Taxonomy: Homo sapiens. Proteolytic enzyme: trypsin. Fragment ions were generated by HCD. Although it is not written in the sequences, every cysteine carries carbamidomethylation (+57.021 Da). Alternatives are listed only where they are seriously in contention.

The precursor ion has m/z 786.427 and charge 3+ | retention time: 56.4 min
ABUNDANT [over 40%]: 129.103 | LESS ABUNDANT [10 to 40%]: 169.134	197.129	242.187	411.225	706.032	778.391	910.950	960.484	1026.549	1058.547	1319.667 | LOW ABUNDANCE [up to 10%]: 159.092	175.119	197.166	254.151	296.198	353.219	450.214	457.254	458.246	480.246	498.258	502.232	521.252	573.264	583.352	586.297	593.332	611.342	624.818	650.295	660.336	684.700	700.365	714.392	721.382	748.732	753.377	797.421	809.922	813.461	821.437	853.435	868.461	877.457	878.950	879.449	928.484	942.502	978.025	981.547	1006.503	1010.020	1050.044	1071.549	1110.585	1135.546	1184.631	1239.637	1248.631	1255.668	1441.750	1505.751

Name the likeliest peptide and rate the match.
IKPVVDSLWALEEVKEAM(+15.99)QR
Certainty: confident

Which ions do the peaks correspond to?
175.119 = y1 +R, 450.214 = y3 +M(+15.99)Q, 521.252 = y4 +A, 650.295 = y5 +E, 778.391 = y6 +K, 877.457 = y7 +V, 1006.503 = y8 +E, 1135.546 = y9 +E, 1248.631 = y10 +L, 624.818 = y10++, 1319.667 = y11 +A, 660.336 = y11++, 1505.751 = y12 +W, 753.377 = y12++, 809.922 = y13++ +L, 853.435 = y14++ +S, 910.950 = y15++ +D, 960.484 = y16++ +V, 1010.020 = y17++ +V, 1058.547 = y18++ +P, 706.032 = y18+++, 748.732 = y19+++ +K, 242.187 = b2 +IK, 457.254 = y4-CH4SO, 586.297 = y5-CH4SO, 714.392 = y6-CH4SO, 813.461 = y7-CH4SO, 942.502 = y8-CH4SO, 1071.549 = y9-CH4SO, 1184.631 = y10-CH4SO, 1255.668 = y11-CH4SO, 1441.750 = y12-CH4SO, 721.382 = y12-CH4SO++, 821.437 = y14-CH4SO++, 878.950 = y15-CH4SO++, 928.484 = y16-CH4SO++, 978.025 = y17-CH4SO++, 1026.549 = y18-CH4SO++, 296.198 = int. PVV, 411.225 = int. PVVD, 498.258 = int. PVVDS, 502.232 = int. DSLW, 611.342 = int. PVVDSL, 159.092 = immonium W, 879.449 = y15-CH4SO++ iso1